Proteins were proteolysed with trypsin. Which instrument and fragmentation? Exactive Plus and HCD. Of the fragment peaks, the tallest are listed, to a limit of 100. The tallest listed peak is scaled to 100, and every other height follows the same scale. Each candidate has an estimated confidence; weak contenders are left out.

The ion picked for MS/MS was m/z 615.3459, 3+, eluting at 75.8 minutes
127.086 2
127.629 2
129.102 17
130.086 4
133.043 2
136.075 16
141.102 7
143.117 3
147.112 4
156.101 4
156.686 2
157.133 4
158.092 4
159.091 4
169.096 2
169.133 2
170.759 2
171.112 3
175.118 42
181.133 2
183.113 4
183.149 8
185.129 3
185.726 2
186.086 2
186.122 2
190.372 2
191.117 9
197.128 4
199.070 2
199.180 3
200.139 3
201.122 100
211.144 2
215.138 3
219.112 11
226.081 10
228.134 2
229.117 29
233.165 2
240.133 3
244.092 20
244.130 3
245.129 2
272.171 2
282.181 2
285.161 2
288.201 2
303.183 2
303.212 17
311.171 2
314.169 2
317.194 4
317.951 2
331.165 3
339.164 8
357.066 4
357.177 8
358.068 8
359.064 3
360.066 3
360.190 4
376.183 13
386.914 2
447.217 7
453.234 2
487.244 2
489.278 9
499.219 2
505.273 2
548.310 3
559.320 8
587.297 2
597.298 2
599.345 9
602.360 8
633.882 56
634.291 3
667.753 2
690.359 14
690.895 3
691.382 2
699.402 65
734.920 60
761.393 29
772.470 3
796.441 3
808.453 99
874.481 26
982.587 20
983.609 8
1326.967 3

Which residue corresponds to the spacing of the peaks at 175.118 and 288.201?
A difference of 113.083 is observed; it matches leucine or isoleucine (L/I), residue mass 113.084.

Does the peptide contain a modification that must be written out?
Nope.

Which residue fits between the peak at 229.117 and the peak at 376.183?
A residue mass of 147.068, that of phenylalanine (F), matches the observed gap of 147.066.

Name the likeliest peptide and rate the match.
DIFAMGARPIAVLNSLR
Conf.: 0.99

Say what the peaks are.
a2 at 201.122, y15^2 at 808.453, y13^2 at 699.402, y14^2 at 734.920, y12^2 at 633.882, y1 at 175.118, b2 at 229.117, y9 at 982.587, b3 at 376.183, internal FA at 219.112, y4 at 489.278, internal FA-CO at 191.117, y5 at 602.360, internal PI-CO at 183.149, b4 at 447.217, internal IA-CO at 157.133, y1-NH3 at 158.092, internal IA at 185.129, internal LN-CO at 200.139, y7 at 772.470, y13-NH3^2 at 690.895, internal AV at 171.112, internal AV-CO at 143.117, internal LN at 228.134, internal PIA at 282.181, y2 at 288.201, internal PI at 211.144
Looks chimeric with: ENILAMLEAAR [z=2] - b2 at 244.092, y3 at 317.194, b3 at 357.177, y5 at 559.320, y6 at 690.359, y7 at 761.393, y8 at 874.481